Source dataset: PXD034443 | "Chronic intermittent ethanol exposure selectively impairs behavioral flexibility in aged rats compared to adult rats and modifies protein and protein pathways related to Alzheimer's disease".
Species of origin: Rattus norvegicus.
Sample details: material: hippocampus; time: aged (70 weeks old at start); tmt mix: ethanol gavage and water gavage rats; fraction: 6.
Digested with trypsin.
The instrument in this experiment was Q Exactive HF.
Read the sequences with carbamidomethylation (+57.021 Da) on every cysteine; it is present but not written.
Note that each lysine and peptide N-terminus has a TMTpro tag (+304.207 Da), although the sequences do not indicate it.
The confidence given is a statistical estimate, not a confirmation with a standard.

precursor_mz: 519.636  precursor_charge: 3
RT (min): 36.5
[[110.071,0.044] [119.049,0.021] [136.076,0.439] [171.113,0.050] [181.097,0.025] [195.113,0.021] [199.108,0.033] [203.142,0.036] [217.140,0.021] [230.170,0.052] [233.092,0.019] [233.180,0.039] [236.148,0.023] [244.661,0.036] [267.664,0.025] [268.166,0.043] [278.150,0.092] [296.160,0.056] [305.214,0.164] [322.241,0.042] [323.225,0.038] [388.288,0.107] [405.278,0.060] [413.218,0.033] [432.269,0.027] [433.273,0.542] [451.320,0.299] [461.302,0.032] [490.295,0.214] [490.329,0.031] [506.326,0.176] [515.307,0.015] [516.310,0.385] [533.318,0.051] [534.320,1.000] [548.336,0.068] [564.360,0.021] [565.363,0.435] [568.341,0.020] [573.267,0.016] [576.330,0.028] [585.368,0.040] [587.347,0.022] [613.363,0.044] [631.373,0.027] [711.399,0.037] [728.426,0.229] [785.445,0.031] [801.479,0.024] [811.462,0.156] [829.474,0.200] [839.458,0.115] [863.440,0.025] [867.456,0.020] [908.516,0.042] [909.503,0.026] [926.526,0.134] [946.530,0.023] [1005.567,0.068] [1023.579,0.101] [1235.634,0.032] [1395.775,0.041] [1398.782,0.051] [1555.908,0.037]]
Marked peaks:
451.320 → y1+ +K
565.363 → y2+ +N
926.526 → y5+ +PTY
1023.579 → y6+ +P
433.273 → b1+ +Q
534.320 → b2+ +T
631.373 → b3+ +P
728.426 → b4+ +P
829.474 → b5+ +T
548.336 → y2-NH3+
908.516 → y5-H2O+
909.503 → y5-NH3+
1005.567 → y6-H2O+
516.310 → b2-H2O+
613.363 → b3-H2O+
711.399 → b4-NH3+
811.462 → b5-H2O+
405.278 → a1+
506.326 → a2+
801.479 → a5+
171.113 → TP-CO internal
181.097 → TP-H2O internal
195.113 → PP internal
199.108 → TP internal
278.150 → TPP-H2O internal
296.160 → TPP internal
573.267 → PPTYN internal
136.076 → imm(Y)
305.214 → cleaved tag
Suggested sequence: QTPPTYNK
Estimated confidence: near certain
Other possibilities: none
Molecular formula: C58[13C]14H115N13[15N]4O20; Matched intensity: 77%; Taxon: Rattus norvegicus; Measured neutral mass: 1555.886 Da; Order taken from the database: none